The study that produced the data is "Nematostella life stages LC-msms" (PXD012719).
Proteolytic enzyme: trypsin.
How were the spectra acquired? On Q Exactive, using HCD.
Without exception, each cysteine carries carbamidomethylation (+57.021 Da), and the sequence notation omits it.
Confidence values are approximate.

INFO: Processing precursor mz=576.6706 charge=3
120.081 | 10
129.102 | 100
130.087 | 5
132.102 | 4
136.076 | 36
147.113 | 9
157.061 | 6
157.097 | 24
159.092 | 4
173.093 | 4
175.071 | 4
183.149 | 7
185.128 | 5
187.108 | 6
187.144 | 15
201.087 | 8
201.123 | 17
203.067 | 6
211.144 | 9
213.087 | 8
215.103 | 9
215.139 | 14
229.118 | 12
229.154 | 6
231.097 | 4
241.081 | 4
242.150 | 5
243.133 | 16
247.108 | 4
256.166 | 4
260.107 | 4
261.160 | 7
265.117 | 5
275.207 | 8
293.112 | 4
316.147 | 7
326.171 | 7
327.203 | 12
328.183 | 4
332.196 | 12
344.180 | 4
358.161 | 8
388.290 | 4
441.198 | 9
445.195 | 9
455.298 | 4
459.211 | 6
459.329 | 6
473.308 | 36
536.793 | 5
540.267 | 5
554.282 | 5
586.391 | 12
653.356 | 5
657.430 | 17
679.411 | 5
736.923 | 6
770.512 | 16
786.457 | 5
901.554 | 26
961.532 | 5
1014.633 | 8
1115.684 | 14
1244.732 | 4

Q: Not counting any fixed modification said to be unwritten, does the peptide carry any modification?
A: The answer is no.

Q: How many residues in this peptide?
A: Number of residues: 16.

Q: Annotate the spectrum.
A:
147.11 → y1 +K
275.21 → y2 +K
473.31 → y4 +PT
586.39 → y5 +L
657.43 → y6 +A
770.51 → y7 +L
901.55 → y8 +M
1014.63 → y9 +I
1115.68 → y10 +T
1244.73 → y11 +E
679.41 → y12²⁺ +L
736.92 → y13²⁺ +D
786.46 → y14²⁺ +V
157.10 → b2 +GV
256.17 → b3 +V
130.09 → y1-NH3
455.30 → y4-H2O
129.10 → a2
183.15 → int LP-CO
185.13 → int LA
187.11 → int VD-CO
187.14 → int TI-CO
201.12 → int DL-CO
211.14 → int LP
213.09 → int ET-H2O
215.10 → int VD
215.14 → int TI
229.12 → int DL
231.10 → int ET
243.13 → int LE
326.17 → int LET-H2O
327.20 → int PTK
344.18 → int LET
358.16 → int DLE
459.21 → int DLET

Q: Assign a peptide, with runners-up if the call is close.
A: GVVDLETIMLALPTKK (firm)

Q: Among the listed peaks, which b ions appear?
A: b2 and b3.

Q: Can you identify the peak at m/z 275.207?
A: m/z 275.207: y2, the last 2 residues (KK), charge 1+.

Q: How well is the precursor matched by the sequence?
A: The error is -0.2 ppm, given a calculated m/z of 576.6707.

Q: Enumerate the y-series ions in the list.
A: y1, y2, y4, y5, y6, y7, y8, y9, y10, y11, y12, y13 and y14.